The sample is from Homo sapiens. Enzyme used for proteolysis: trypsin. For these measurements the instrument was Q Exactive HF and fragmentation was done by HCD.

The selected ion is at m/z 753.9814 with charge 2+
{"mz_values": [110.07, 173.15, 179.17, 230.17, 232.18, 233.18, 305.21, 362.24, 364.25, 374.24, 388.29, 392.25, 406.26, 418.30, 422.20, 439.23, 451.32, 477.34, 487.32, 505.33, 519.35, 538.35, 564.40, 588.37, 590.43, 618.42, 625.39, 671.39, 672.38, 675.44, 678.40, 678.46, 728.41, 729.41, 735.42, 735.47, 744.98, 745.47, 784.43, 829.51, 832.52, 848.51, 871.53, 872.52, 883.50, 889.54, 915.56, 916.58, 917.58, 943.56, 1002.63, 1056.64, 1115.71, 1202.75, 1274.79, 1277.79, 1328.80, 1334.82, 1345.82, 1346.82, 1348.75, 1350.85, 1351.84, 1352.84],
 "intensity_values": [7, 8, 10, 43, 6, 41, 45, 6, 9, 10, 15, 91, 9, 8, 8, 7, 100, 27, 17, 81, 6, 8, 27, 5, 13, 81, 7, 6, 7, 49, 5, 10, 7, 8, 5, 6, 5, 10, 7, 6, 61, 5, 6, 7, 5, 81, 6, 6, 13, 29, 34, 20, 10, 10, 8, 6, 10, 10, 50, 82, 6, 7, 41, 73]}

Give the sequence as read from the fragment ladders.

From precursor m/z 753.9814 and charge 2+, the neutral mass comes to 1505.948 Da.

y series | from C-terminus | start H2O + H+ (19.018):
y1 451.32: +432.30 = K(+304.21)
y2 564.40: +113.08 = L/I
y4 735.47: +171.07 = a gap consistent with G + N
y5 832.52: +97.05 = P
y6 889.54: +57.02 = G
y7 1002.63: +113.09 = L/I
y8 1115.71: +113.08 = L/I
Subtracting the last y ion from MH+: 391.25 = S with the terminal +304.21

b ladder, starting at 1.007 for a proton, read from the N-terminus:
b1 392.25: +391.24 = S with the terminal +304.21
b2 505.33: +113.08 = L/I
b3 618.42: +113.09 = L/I
b4 675.44: +57.02 = G
b6 829.51: +154.07 = a gap consistent with G + P
b7 943.56: +114.05 = N
b8 1056.64: +113.08 = L/I
MH+ minus water minus the last b ion: 432.30 = K(+304.21)

Joining the ladders at b 829.51 and y 735.47: 57.02 = G

The matched sequence, (+304.21)-SILGPGNIK(+304.21), has a theoretical mass of 1505.943 Da. These steps cannot tell L from I.

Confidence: high
Assignments: whole tag (305.21); a1+ (364.25); b1+ (392.25); y1+ (451.32); a2+ (477.34); b2-H2O+ (487.32); b2+ (505.33); y2+ (564.40); a3+ (590.43); b3+ (618.42); b4+ (675.44); y4+ (735.47); precursor-H2O++ (744.98); precursor-NH3++ (745.47); b6+ (829.51); y5+ (832.52); y6-NH3+ (872.52); y6+ (889.54); a7+ (915.56); b7+ (943.56); y7+ (1002.63); b8+ (1056.64); y8+ (1115.71)